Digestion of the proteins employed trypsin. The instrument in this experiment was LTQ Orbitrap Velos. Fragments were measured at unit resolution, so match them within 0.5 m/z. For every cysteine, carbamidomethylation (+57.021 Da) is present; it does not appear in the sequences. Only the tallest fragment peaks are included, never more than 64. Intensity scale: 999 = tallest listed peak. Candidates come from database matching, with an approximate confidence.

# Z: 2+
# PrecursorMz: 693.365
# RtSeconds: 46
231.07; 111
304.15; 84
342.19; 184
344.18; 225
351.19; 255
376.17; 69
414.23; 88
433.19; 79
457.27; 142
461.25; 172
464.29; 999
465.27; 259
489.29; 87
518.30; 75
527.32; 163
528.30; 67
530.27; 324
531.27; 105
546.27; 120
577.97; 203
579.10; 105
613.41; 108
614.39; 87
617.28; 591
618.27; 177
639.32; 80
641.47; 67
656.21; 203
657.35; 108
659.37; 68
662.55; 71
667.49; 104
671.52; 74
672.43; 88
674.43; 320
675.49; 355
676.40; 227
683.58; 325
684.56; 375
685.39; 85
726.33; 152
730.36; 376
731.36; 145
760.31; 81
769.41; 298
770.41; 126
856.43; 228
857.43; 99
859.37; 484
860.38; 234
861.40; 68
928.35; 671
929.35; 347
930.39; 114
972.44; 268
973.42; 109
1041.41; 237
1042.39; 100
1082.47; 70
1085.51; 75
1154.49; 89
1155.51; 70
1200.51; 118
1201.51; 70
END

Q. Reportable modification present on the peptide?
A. No, none.

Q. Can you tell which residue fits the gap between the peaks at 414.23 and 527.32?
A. It works out to 113.09, which fits leucine or isoleucine (L/I) (residue mass 113.08).

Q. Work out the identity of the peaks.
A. 304.15 -> y(2), 376.17 -> b(7)-H2O 2+, 414.23 -> b(4), 433.19 -> y(3), 527.32 -> b(5), 528.30 -> b(5) 13C, 530.27 -> y(4), 531.27 -> y(4) 13C, 617.28 -> y(5), 618.27 -> y(5) 13C, 639.32 -> b(6)-NH3, 684.56 -> p-H2O 2+, 730.36 -> y(6), 731.36 -> y(6) 13C, 769.41 -> b(7), 770.41 -> b(7) 13C, 856.43 -> b(8), 857.43 -> b(8) 13C, 859.37 -> y(7), 860.38 -> y(7) 13C, 972.44 -> y(8), 973.42 -> y(8) 13C, 1082.47 -> b(10), 1085.51 -> y(9), 1200.51 -> y(10), 1201.51 -> y(10) 13C

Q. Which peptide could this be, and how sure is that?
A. GKDLLELSPEER (0.99)

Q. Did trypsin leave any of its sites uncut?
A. The sequence shows 1: after K2.

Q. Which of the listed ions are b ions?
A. b4, b5, b7, b8 and b10.

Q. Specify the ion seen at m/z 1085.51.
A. mz=1085.51; ion=y(9); description=the last 9 residues (LLELSPEER), charge 1+